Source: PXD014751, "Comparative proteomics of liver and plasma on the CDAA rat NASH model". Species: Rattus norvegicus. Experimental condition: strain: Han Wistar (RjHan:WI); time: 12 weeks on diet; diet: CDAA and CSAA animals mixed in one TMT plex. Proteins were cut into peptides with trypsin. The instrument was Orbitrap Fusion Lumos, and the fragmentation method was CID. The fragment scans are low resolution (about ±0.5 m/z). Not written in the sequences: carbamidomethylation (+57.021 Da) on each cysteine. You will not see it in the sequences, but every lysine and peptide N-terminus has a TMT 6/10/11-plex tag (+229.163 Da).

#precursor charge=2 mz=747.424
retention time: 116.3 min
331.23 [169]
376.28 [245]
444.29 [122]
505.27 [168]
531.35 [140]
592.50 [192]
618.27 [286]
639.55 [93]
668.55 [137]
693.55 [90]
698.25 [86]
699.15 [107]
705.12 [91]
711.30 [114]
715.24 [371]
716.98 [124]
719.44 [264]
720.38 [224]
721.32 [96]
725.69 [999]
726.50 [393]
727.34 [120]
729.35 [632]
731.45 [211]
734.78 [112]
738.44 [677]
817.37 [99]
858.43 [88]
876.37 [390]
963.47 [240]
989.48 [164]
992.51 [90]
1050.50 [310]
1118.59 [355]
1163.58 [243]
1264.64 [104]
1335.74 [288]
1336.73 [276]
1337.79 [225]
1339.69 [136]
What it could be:
1) TLSSEELEK (99%)
Formula: C59[13C]8H114N12[15N]2O23; Matched intensity: 46%; Bond coverage: 5 of 8; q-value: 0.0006
Fragment annotation: p-H2O++ (738.44), b5-H2O+ (729.35), y5+ or b6+ (876.37), b8+ (1118.59), y7+ (1050.50), y3+ or b4+ (618.27), y1+ (376.28), y8+ (1163.58), y6+ (963.47), b1+ (331.23), y2+ (505.27), b7+ (989.48), b3+ (531.35), b2+ (444.29), b6-H2O+ or y5-H2O+ (858.43)